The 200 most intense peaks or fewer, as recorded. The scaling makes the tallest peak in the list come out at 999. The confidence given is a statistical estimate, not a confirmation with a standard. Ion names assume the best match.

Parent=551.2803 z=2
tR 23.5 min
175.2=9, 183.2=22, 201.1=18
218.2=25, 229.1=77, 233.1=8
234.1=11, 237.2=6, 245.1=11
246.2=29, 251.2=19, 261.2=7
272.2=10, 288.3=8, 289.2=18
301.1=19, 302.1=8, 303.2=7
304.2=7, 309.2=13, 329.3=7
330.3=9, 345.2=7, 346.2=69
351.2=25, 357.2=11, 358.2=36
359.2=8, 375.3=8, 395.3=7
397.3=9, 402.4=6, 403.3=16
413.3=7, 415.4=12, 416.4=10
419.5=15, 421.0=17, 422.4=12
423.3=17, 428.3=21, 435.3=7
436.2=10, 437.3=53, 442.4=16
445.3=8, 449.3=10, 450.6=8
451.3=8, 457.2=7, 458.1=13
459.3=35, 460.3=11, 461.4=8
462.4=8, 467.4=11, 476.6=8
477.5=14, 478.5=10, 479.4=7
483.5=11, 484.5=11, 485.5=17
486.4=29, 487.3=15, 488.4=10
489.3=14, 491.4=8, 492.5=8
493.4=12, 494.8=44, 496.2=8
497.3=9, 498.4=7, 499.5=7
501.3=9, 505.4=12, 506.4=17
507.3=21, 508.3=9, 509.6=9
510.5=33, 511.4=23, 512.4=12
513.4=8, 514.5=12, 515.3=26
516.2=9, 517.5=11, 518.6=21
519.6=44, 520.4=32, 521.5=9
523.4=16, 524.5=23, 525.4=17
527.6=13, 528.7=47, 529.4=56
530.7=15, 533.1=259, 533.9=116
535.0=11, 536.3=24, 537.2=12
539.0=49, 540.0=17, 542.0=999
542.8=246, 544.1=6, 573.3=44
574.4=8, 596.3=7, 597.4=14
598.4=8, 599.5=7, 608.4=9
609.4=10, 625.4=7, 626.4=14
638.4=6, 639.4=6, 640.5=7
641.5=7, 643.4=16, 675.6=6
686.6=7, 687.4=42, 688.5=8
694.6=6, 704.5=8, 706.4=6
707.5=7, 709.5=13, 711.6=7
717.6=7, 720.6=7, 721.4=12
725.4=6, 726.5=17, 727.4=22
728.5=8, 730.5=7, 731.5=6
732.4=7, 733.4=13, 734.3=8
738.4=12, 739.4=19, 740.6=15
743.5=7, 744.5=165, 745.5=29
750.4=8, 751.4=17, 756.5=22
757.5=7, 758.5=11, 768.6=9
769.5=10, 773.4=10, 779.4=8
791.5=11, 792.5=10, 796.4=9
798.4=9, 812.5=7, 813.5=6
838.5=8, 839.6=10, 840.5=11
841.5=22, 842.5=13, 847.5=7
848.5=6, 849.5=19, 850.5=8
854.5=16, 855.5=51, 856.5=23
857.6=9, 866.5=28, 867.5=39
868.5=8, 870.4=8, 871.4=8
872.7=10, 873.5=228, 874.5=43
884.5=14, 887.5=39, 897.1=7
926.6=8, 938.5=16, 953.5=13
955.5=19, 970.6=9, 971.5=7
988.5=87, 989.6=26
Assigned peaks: 218.2 = y2+, 229.1 = b2+, 346.2 = y4+, 358.2 = b3+, 359.2 = b3+ isotope, 437.3 = y9++, 459.3 = y5+, 460.3 = y5+ isotope, 494.8 = y10++, 529.4 = b5+, 542.0 = precursor-H2O++, 573.3 = y6+, 574.4 = y6+ isotope, 687.4 = y7+, 688.5 = y7+ isotope, 727.4 = y8-NH3+, 728.5 = y8-NH3+ isotope, 744.5 = y8+, 745.5 = y8+ isotope, 756.5 = b7+, 757.5 = b7+ isotope, 855.5 = y9-H2O+, 866.5 = b9-H2O+, 867.5 = b9-NH3+, 868.5 = b9-NH3+ isotope, 873.5 = y9+, 874.5 = y9+ isotope, 988.5 = y10+, 989.6 = y10+ isotope
Candidate: IDEGNNLGAAK (high)
Mods: none
Formula: C45H76N14O18
Calculated mass: 1100.5462 Da
Error: -0.1 ppm
Explained intensity: 46%
Bonds covered: 8 of 10
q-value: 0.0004
Source protein: CoA enzyme activase (CD630_17690, Q186X9)
Residues: 971-981
Taxon: Clostridioides difficile

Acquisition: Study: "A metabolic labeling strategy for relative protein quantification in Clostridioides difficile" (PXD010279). Sample organism: Clostridioides difficile 630. Sample conditions: strain: 630Δerm; material: cells; extract: cytosolic protein fraction; medium: brain heart infusion (BHI) complex medium; time: early stationary phase; internal standard: 15N-labelled cells grown on 15N-CDCM. Protein cleavage by trypsin. The measurements used LTQ Orbitrap Velos as the mass spectrometer and CID for fragmentation. Fragment masses are of low resolution, good to about 0.5 m/z.